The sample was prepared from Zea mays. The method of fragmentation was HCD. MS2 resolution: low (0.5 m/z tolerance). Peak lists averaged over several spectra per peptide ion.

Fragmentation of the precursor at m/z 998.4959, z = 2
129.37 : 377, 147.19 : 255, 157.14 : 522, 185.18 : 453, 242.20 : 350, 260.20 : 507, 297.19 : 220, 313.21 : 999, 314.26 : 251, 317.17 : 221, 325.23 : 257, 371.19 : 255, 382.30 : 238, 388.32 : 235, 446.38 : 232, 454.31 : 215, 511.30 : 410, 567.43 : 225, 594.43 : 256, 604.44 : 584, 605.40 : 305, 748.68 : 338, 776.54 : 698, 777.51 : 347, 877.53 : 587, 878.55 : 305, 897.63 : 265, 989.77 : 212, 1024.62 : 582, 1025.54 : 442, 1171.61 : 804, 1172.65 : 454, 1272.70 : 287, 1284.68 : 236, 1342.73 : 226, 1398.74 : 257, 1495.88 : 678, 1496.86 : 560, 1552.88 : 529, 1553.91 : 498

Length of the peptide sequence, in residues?
20 residues in total.

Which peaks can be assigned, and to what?
y1	147.19
y2	260.20
y4	446.38
y6	604.44
y8	776.54
y9	877.53
y10	1024.62
y11	1171.61
y12	1284.68
y14	1398.74
y15	1495.88
y15++	748.68
y16	1552.88
b2	185.18
b3	313.21
y2-H2O	242.20
y18-H2O++	897.63
a2	157.14
prec-H2O++	989.77
y6 M+1	605.40
y8 M+1	777.51
y9 M+1	878.55
y10 M+1	1025.54
y11 M+1	1172.65
y15 M+1	1496.86
y16 M+1	1553.91

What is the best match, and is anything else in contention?
AIQMGPGGLFFTGDGTGELK
Assignment confidence: 0.99
Other candidates: none close

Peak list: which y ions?
y1, y2, y4, y6, y8, y9, y10, y11, y12, y14, y15 and y16.

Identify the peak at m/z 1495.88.
m/z 1495.88, ion y15, the last 15 residues (PGGLFFTGDGTGELK), charge 1+.

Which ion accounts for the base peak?
Ion b3 is the peak at m/z 313.21: the first 3 residues (AIQ), charge 1+.

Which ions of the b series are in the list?
b2 and b3.